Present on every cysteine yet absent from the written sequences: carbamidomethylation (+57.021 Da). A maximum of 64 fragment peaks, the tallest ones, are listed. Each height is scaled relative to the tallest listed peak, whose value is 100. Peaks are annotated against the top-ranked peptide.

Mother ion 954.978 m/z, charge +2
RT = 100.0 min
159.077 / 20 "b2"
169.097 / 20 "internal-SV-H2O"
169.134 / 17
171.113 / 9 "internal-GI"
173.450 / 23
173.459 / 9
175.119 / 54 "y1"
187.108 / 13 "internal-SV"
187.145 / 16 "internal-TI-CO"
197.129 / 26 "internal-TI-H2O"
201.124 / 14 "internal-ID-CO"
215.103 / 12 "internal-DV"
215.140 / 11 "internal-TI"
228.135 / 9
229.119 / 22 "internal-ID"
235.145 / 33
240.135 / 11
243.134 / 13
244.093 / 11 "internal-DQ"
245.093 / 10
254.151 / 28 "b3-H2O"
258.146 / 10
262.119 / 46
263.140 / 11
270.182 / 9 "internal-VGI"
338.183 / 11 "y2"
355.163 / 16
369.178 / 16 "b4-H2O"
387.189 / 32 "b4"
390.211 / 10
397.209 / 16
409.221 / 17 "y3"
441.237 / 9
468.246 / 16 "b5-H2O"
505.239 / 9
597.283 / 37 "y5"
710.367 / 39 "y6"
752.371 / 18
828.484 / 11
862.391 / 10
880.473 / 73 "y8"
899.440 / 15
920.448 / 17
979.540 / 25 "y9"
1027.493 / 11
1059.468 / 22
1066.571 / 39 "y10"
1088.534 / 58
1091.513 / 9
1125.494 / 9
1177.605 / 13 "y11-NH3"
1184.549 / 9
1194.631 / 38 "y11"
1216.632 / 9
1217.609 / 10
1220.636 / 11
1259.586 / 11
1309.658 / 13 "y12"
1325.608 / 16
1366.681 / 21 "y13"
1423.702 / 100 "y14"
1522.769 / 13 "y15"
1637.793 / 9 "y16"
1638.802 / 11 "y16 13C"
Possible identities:
1) GTIDVGGDQSVGILGMAYR, probability 99%
Modified residues: none; Theoretical neutral mass: 1907.9411 Da; Bonds covered: 15 of 18; Protein: Outer membrane autotransporter barrel domain protein (HMPREF0397_1639, D5REK4); Species: Fusobacterium nucleatum; Precursor neutral mass: 1907.941 Da

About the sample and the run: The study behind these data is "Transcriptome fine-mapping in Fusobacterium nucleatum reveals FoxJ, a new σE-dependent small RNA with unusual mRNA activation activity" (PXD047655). In terms of species, the sample is from Fusobacterium nucleatum subsp. nucleatum ATCC 23726. Conditions of this sample: strain: ATCC 23726; material: cells; genome: NZ_CP028109.1. Enzymatic digestion was performed using trypsin. Instrument: Orbitrap Fusion (fragmentation by HCD).